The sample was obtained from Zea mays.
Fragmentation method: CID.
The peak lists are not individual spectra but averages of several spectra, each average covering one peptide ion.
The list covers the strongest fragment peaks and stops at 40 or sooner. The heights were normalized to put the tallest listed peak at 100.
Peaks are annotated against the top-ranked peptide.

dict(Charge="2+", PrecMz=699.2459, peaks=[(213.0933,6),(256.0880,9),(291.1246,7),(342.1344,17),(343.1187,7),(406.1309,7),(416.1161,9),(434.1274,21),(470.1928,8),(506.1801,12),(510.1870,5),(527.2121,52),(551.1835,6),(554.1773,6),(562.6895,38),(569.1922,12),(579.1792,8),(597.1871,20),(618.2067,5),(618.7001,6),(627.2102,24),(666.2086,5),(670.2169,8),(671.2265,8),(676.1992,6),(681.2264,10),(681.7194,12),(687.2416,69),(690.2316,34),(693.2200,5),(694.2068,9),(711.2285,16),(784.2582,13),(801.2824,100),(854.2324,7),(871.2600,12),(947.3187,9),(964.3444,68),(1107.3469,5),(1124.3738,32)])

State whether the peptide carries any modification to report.
Yes, report carbamidomethylation on C4 and carbamidomethylation on C7.

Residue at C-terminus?
H, histidine.

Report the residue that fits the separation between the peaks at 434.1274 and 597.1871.
Peak-to-peak difference 163.0597; matches tyrosine (Y), residue mass 163.0633.

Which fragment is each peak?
[(213.09, "y2"), (342.13, "y3"), (470.19, "y4"), (527.21, "y5"), (687.24, "y6"), (801.28, "y7"), (964.34, "y8"), (1124.37, "y9"), (562.69, "y9++"), (627.21, "y10++"), (434.13, "b4"), (597.19, "b5"), (711.23, "b6"), (871.26, "b7"), (510.19, "y5-NH3"), (670.22, "y6-NH3"), (784.26, "y7-NH3"), (947.32, "y8-NH3"), (1107.35, "y9-NH3"), (554.18, "y9-NH3++"), (618.21, "y10-H2O++"), (618.70, "y10-NH3++"), (256.09, "b3-H2O"), (416.12, "b4-H2O"), (579.18, "b5-H2O"), (693.22, "b6-H2O"), (694.21, "b6-NH3"), (854.23, "b7-NH3"), (406.13, "a4"), (569.19, "a5"), (690.23, "p-H2O++")]

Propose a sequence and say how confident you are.
1. GSEC[Carbamidomethyl]YNC[Carbamidomethyl]GQEGH [very strong, 99%]